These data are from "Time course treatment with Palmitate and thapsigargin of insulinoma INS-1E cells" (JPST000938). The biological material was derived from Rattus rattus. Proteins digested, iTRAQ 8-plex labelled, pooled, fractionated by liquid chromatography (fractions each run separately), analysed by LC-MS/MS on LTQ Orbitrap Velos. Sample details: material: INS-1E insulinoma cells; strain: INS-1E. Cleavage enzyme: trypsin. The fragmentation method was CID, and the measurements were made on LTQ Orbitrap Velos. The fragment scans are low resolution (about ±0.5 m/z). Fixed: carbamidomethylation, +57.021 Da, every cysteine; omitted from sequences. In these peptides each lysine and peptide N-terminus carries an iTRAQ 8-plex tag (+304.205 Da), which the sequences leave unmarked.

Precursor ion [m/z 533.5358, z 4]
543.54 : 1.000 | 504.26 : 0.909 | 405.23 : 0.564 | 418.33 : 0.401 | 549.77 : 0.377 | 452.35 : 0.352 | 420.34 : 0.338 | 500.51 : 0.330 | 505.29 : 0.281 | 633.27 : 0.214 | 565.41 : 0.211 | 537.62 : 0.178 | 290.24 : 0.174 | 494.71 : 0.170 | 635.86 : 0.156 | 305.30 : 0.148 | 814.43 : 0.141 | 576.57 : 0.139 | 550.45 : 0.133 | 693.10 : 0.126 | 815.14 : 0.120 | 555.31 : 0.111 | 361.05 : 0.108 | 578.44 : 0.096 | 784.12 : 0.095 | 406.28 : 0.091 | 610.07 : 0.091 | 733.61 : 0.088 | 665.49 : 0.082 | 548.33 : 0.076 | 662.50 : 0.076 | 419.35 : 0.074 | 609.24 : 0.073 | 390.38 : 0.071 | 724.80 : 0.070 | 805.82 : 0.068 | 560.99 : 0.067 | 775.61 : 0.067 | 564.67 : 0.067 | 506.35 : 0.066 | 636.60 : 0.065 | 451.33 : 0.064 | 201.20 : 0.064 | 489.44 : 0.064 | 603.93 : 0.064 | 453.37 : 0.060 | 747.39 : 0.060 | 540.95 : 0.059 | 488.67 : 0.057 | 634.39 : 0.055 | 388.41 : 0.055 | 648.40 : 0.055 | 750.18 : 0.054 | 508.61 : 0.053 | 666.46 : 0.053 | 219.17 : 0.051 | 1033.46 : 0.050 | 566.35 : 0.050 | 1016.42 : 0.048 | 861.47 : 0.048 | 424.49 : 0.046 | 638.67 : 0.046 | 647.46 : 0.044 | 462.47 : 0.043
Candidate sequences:
1) FLTKGDNNEVDDR (confident)
Mods: only the fixed ones; Formula: C77[13C]14H147N25[15N]2O31; Monoisotopic mass: 2130.1167 Da; Share of listed intensity explained: 47%; Bond coverage: 11 of 12; Measured neutral mass: 2130.114 Da
Fragment annotation: 290.24 y2+; 405.23 y3+; 504.26 y4+; 633.27 y5+; 747.39 y6+; 861.47 y7+; 1033.46 y9+; 733.61 y10++; 784.12 y11++; 452.35 b1+; 565.41 b2+; 549.77 b4++; 578.44 b5++; 635.86 b6++; 693.10 b7++; 750.18 b8++; 814.43 b9++; 1016.42 y9-NH3+; 648.40 b3-H2O+; 406.28 y3+ 13C; 453.37 b1+ 13C; 505.29 y4+ 13C; 566.35 b2+ 13C; 634.39 y5+ 13C